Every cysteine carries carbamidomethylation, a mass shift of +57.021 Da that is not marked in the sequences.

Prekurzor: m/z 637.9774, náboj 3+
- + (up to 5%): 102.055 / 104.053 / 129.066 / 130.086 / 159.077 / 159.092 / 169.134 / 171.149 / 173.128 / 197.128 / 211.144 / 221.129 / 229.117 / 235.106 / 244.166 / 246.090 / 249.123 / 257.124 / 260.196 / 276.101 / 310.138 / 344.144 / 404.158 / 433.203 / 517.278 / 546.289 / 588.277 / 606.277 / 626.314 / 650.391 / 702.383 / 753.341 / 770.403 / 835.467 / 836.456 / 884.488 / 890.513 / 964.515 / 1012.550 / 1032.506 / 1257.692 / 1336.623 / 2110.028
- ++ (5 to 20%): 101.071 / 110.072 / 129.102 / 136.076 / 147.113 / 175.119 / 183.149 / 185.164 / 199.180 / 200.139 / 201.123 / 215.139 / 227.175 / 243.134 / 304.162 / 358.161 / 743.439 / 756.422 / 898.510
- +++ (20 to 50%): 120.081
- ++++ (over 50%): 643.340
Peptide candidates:
#1 LEDFTFM(ox)QQIPLEER (0.99)
PTMs: oxidation on M7; Chemical formula: C85H130N20O28S; Theoretical neutral mass: 1910.9084 Da; Error: +1.0 ppm; Share of listed intensity explained: 58%; Bond coverage: 12 of 14; Protein: Heterogeneous nuclear ribonucleoprotein U (hnrnpub, Q5RHQ7); Position in protein: 387-401; Species: Danio rerio; Precursor neutral mass: 1910.910 Da; Order not fixed by the main ion series: L1-E2, F4-T5
Peaks accounted for: 101.071 = immonium Q, 102.055 = immonium E, 104.053 = immonium M, 120.081 = immonium F, 175.119 = y1+, 183.149 = internal-IP-CO, 211.144 = internal-IP, 215.139 = a2+, 221.129 = internal-FT-CO, 243.134 = b2+, 249.123 = internal-FT, 257.124 = internal-QQ, 276.101 = internal-M(ox)Q, 304.162 = y2+, 358.161 = b3+, 404.158 = internal-M(ox)QQ, 433.203 = y3+, 546.289 = y4+, 606.277 = b5+, 626.314 = y5-NH3+, 643.340 = y5+, 753.341 = b6+, 756.422 = y6+, 884.488 = y7+, 1012.550 = y8+

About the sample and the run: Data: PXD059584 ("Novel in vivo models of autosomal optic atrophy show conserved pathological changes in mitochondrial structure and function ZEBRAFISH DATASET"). The specimen is from Danio rerio. Sample details: material: larval heads. Proteins were cut into peptides with trypsin. Spectrometer: Q Exactive. Fragment peaks have been charge-reduced to 1+ wherever their charge could be determined.